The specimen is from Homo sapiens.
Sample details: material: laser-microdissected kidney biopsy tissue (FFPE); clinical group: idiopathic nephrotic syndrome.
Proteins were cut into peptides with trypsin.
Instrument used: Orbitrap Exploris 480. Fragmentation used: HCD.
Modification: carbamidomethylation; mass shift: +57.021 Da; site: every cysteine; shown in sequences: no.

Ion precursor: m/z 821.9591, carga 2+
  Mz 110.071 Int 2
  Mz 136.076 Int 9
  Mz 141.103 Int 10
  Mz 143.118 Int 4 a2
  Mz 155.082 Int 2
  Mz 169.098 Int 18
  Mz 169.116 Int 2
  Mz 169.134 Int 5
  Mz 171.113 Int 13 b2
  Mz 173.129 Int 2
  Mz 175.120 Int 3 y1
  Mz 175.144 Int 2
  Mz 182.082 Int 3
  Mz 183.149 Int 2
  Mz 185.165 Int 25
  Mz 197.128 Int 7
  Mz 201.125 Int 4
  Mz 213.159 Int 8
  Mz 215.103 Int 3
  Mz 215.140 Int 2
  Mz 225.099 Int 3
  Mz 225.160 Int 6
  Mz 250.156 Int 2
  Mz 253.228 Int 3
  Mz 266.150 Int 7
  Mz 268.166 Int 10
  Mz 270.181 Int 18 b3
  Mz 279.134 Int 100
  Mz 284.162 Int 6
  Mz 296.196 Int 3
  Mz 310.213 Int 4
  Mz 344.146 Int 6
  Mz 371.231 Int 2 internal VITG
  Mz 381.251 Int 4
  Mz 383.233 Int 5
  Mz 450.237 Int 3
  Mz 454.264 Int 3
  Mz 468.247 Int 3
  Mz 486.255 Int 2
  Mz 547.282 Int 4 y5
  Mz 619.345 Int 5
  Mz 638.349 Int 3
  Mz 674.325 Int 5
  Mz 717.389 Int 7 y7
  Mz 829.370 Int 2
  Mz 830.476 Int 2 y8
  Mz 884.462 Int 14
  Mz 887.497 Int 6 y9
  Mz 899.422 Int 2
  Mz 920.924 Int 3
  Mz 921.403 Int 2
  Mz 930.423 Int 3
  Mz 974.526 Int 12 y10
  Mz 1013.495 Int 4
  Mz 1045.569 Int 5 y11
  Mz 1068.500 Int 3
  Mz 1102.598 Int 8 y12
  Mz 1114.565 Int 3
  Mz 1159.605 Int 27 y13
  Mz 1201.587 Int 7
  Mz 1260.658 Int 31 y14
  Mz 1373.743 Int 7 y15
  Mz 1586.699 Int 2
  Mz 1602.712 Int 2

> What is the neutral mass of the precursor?
1641.904 Da; that is (m/z − 1.00728) times 2.

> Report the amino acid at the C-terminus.
It is arginine (R).

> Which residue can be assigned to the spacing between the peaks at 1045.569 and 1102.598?
The match is glycine (G): gap 57.029, residue mass 57.021.

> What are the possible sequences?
{"VAVITGGASGLGLATAER": 0.99}

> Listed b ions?
b2 and b3.